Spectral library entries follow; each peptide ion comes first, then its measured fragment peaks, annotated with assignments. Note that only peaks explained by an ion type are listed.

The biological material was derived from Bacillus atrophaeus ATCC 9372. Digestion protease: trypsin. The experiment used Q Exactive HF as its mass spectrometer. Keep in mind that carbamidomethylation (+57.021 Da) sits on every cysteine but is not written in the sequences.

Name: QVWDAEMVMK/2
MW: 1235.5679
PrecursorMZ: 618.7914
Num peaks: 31
101.071 9 a1+
104.053 21 M immonium
129.102 25 y1-H2O+
130.086 14 y1-NH3+
147.113 33 y1+
159.091 86 W immonium
200.139 100 a2+
210.123 33 b2-H2O+
211.107 12 b2-NH3+
228.134 21 b2+
278.152 44 y2+
302.113 20 int. WD
316.113 14 int. DAE
332.125 11 int. AEM
377.222 22 y3+
397.185 14 b3-NH3+
447.153 14 int. DAEM
496.711 17 y8-NH3++
502.190 8 int. WDAE
508.258 19 y4+
511.226 10 b4-H2O+
512.214 12 b4-NH3+
609.786 32 prec-H2O++
637.306 13 y5+
708.339 40 y6+
711.308 19 b6-H2O+
712.299 10 b6-NH3+
823.366 61 y7+
842.349 24 b7-H2O+
941.414 16 b8-H2O+
1009.447 61 y8+
Match probability: 0.99

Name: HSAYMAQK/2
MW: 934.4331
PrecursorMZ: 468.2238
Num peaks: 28
84.045 11 Q-NH3 immonium
84.081 17 K-NH3 immonium
101.071 16 Q immonium
104.053 9 M immonium
110.072 100 H immonium
129.102 32 y1-H2O+
130.087 15 y1-NH3+
136.076 3 Y immonium
147.113 21 y1+
197.104 3 a2+
200.103 3 int. AQ
225.098 24 b2+
257.160 8 y2-H2O+
258.145 13 y2-NH3+
275.170 7 y2+
278.124 3 b3-H2O+
296.135 5 b3+
322.139 6 b6-H2O++
331.144 3 b6++
346.207 7 y3+
477.245 4 y4+
590.240 12 b5+
633.278 4 a6+
640.314 4 y5+
643.266 5 b6-H2O+
661.277 13 b6+
711.349 10 y6+
798.380 9 y7+
Match probability: 0.99

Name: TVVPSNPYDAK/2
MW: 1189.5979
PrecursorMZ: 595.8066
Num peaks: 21
84.081 7 K-NH3 immonium
129.102 9 y1-H2O+
130.086 6 y1-NH3+
147.113 12 y1+
173.128 70 a2+
183.112 6 b2-H2O+
185.092 4 int. PS
201.123 100 b2+
218.150 9 y2+
299.135 7 int. PSN
300.191 8 b3+
376.149 5 int. PYD
446.211 22 y8++
495.748 4 y9++
593.292 18 y5+
674.277 10 int. PSNPYD
707.334 7 y6+
794.362 9 y7+
873.410 5 y8-H2O+
891.418 57 y8+
990.488 12 y9+
Match probability: 0.99